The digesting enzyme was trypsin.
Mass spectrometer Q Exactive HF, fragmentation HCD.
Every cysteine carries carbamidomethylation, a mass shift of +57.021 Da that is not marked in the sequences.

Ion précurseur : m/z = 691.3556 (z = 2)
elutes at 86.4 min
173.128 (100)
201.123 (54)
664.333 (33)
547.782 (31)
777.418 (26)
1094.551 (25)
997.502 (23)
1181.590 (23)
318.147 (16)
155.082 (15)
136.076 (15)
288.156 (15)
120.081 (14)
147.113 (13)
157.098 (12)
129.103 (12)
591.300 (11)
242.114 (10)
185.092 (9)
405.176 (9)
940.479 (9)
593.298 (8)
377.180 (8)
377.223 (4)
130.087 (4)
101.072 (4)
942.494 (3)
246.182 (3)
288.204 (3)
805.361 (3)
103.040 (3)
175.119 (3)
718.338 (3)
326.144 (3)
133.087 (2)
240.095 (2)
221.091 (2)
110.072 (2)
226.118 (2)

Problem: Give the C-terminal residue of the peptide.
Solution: K, lysine.

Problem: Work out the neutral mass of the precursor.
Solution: Multiplying (m/z − 1.00728) by 2 gives a neutral mass of 1380.697 Da.

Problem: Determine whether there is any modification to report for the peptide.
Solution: Negative.

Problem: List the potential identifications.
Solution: TVSPGYIATDMVK
Probability: 0.99

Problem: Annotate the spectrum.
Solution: a_2 (173.128) | b_2 (201.123) | y_6 (664.333) | y_10 2+ (547.782) | y_7 (777.418) | y_10 (1094.551) | y_9 (997.502) | y_11 (1181.590) | int(PGY) (318.147) | int(PG) (155.082) | immonium Y (136.076) | b_3 (288.156) | y_1 (147.113) | int(SP-CO) (157.098) | y_1-H2O (129.103) | y_11 2+ (591.300) | int(SPG) (242.114) | int(SP) (185.092) | int(SPGY) (405.176) | y_8 (940.479) | y_5 (593.298) | y_3 (377.223) | y_1-NH3 (130.087) | y_2 (246.182) | int(GY) (221.091)

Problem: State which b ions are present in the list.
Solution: b2 and b3.

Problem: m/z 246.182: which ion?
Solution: m/z 246.182 is identified as y_2, representing the last 2 residues (VK), charge 1+.

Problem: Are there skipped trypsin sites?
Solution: None were missed.